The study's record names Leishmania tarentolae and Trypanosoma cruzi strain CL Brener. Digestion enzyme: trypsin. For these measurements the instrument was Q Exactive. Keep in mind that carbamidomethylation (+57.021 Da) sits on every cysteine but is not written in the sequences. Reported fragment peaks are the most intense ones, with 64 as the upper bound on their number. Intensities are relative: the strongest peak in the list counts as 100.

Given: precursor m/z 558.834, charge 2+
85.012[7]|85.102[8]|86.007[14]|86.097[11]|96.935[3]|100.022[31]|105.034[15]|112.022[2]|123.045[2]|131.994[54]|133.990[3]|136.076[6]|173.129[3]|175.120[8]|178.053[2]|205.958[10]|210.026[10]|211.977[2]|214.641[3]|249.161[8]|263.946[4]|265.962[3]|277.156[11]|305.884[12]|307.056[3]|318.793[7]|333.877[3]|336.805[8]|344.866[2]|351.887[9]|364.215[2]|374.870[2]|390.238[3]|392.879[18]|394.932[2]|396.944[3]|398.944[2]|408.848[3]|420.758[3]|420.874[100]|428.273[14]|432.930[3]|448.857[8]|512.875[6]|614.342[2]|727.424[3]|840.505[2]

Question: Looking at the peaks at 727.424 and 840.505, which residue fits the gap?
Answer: Spacing 113.081 -> leucine or isoleucine (L/I), residue mass 113.084.

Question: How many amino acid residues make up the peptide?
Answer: Peptide length = 9 residues.

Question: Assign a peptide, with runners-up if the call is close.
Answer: YLLIADPRR (probable)

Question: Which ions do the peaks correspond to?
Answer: imm. L/I at 86.10; imm. Y at 136.08; y1+ at 175.12; a2+ at 249.16; b2+ at 277.16; y6++ at 364.22; b3+ at 390.24; y7++ at 420.76; y3+ at 428.27; y5+ at 614.34; y6+ at 727.42; y7+ at 840.51

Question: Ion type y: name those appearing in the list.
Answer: y1, y3, y5, y6 and y7.

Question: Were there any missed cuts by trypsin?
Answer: 1 altogether: after R8.

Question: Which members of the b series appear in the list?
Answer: b2 and b3.